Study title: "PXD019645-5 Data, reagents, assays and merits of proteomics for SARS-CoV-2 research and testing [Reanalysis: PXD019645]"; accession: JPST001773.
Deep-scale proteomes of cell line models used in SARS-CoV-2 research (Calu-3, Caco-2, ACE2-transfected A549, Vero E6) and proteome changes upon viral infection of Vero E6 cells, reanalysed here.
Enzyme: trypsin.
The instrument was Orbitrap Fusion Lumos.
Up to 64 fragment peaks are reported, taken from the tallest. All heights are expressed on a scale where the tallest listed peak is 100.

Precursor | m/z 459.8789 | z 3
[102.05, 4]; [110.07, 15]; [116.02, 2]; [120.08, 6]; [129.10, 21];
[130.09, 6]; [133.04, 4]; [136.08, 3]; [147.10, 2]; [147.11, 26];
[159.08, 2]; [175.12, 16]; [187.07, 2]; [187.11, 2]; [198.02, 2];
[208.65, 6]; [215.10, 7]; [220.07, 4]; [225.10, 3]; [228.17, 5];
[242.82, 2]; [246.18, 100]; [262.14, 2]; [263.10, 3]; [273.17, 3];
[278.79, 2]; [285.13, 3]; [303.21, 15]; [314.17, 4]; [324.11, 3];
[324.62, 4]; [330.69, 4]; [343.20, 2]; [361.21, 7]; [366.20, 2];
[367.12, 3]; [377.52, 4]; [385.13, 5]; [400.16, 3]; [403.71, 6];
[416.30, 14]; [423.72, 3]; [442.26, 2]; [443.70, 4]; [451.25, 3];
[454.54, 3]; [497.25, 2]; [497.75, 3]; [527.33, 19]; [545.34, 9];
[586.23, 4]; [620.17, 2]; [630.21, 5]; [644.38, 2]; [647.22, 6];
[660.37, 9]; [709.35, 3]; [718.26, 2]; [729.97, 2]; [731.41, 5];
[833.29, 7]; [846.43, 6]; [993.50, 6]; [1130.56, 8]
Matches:
* C(cam)SHFDADEIKR [0.99]
PTMs: carbamidomethylation on C1
Calculated mass: 1376.6143 Da
Matched intensity: 47%
Backbone bonds with an ion: 9 of 10
Labelled peaks:
102.05 E immonium
110.07 H immonium
120.08 F immonium
133.04 a1
159.08 int. DA-28
175.12 y1
187.07 int. DA
208.65 y3^2+
220.07 a2
225.10 int. SH
263.10 int. FD
273.17 y4^2+
285.13 int. HF
303.21 y2
324.11 b5^2+
330.69 y5^2+
366.20 y6^2+
367.12 b3-18
377.52 y9^3+
385.13 b3
400.16 int. HFD
416.30 y3
423.72 y7^2+
497.25 y8^2+
497.75 y8^2+ isotope
527.33 y4-18
545.34 y4
647.22 b5
660.37 y5
718.26 b6
731.41 y6
833.29 b7
846.43 y7
993.50 y8
1130.56 y9